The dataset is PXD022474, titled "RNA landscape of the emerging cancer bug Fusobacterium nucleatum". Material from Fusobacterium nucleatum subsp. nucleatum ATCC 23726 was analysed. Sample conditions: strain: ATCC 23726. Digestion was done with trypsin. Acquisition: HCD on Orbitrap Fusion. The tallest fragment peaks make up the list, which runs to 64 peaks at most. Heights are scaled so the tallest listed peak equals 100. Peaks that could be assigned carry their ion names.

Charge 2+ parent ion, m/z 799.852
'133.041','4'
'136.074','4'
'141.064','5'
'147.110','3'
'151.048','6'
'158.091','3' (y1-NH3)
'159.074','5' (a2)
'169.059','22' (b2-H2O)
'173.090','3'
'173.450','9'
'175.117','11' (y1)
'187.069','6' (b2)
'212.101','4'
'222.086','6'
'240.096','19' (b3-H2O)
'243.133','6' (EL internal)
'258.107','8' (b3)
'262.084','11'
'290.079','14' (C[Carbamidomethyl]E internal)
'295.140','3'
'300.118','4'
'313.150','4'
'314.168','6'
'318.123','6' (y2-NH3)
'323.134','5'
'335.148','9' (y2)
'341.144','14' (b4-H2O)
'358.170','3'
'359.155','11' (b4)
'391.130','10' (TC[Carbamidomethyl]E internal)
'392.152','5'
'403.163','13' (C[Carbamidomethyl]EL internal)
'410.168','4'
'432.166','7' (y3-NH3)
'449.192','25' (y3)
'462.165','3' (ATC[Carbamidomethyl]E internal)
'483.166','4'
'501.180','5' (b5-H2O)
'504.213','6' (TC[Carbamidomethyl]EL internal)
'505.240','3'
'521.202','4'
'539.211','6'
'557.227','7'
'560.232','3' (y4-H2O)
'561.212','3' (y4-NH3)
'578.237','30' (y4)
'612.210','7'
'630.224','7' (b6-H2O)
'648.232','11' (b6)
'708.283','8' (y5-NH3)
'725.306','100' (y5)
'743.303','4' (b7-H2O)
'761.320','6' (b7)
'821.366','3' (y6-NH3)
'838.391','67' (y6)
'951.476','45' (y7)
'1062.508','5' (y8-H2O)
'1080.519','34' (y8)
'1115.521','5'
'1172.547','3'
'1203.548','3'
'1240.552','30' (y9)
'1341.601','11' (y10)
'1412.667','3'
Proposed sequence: [Acetyl]-GSATC[Carbamidomethyl]ELIFENC[Carbamidomethyl]R
Probability correct: 0.85
Formula: C65H103N19O24S2
Monoisotopic mass: 1597.6865 Da
Matched intensity: 81%
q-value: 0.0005
Source protein: Acyl-CoA dehydrogenase, C-terminal domain protein (bcd2, D5RDU9)
Organism: Fusobacterium nucleatum
Observed mass: 1597.689 Da
Residues whose order the peaks leave open: G1-S2